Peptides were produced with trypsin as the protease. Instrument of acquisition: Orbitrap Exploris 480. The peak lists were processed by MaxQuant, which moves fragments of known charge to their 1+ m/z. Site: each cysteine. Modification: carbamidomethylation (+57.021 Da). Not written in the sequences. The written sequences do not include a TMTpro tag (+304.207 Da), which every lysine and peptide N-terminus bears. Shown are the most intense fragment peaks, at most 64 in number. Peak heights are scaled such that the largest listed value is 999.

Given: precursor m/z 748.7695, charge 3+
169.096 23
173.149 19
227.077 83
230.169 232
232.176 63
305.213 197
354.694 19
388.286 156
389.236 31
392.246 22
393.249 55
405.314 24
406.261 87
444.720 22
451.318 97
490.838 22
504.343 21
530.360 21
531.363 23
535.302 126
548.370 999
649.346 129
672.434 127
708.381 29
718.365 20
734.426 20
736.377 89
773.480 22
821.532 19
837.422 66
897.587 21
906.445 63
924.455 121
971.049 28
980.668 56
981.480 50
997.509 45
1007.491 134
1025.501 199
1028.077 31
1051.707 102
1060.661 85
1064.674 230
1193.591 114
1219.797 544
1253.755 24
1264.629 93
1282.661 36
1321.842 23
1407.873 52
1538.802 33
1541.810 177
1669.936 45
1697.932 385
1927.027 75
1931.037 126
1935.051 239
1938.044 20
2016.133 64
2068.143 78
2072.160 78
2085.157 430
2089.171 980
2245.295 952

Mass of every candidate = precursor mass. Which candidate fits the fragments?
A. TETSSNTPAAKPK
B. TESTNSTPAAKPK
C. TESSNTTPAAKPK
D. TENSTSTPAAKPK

Candidate D: TENSTSTPAAKPK. b and y ions matched in the spectrum: 12 for A, 14 for B, 12 for C and 16 for D.

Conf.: very strong
Fragment matches:
ion	m/z
tag ion	305.21
b1	406.26
y1	451.32
y3^2	490.84
y2-H2O	530.36
b2	535.30
y2	548.37
b3	649.35
internal-PAAK	672.43
a4	708.38
b4-H2O	718.37
b4	736.38
b5	837.42
b6-H2O	906.45
b6	924.46
y3	980.67
a7	997.51
b7-H2O	1007.49
b7	1025.50
y4	1051.71
b9	1193.59
y6	1219.80
b10	1264.63
y8	1407.87